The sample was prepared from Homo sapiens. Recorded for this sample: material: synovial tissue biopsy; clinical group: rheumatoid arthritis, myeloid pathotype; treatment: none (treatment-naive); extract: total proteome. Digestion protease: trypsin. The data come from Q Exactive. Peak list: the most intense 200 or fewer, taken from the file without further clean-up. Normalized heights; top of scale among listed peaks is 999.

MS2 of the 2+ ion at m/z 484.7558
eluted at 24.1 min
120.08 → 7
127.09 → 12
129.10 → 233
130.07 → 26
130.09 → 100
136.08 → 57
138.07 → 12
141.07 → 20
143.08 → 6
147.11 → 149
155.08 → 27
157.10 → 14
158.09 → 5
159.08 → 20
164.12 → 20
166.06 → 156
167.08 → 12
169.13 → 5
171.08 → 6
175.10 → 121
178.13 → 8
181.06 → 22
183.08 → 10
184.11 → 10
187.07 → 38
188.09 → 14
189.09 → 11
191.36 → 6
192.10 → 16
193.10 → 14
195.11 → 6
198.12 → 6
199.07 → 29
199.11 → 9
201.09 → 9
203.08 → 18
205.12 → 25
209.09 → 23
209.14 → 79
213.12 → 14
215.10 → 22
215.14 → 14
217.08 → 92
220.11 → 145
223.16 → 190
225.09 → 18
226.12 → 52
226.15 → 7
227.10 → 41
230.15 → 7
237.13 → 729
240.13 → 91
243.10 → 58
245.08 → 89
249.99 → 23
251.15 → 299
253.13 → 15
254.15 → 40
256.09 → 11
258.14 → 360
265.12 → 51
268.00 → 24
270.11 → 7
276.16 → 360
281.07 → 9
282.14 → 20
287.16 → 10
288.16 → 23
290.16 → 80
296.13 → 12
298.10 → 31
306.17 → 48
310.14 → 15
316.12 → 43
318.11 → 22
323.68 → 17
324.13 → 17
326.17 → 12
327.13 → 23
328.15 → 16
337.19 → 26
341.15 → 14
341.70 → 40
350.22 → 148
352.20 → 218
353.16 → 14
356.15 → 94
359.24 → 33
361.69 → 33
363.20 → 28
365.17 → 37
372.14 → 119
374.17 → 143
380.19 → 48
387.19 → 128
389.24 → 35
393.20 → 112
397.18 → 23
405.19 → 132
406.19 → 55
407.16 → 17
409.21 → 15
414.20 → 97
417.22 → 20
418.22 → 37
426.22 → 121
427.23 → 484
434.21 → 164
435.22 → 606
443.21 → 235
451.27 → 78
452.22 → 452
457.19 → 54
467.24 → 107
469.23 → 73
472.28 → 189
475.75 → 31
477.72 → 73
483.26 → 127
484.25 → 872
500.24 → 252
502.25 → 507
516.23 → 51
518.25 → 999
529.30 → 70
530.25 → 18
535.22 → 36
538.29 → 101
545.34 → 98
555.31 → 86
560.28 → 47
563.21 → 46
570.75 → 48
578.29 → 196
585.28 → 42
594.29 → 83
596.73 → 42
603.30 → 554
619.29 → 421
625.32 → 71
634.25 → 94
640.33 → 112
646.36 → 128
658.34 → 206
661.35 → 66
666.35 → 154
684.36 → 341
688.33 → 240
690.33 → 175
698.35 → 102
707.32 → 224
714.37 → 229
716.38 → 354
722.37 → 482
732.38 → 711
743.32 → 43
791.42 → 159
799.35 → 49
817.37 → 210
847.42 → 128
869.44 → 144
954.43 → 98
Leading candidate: VHLTP[Oxidation]EEK (confidence 90%)
Formula: C42H69N11O15 | Calculated mass: 967.4975 Da | Matched intensity: 30% | Bonds covered: 7 of 7 | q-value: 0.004 | Neutral mass: 967.497 Da | Order not shown by the fragments: none
Annotation: 147.11 is y1 | 276.16 is y2 | 405.19 is y3 | 518.25 is y4 | 619.29 is y5 | 732.38 is y6 | 869.44 is y7 | 435.22 is y7++ | 350.22 is b3 | 451.27 is b4 | 129.10 is y1-H2O | 130.09 is y1-NH3 | 258.14 is y2-H2O | 387.19 is y3-H2O | 714.37 is y6-H2O | 426.22 is y7-H2O++ | 209.14 is a2 | 475.75 is prec-H2O++ | 352.20 is internal-HLT | 372.14 is internal-P[Oxidation]EE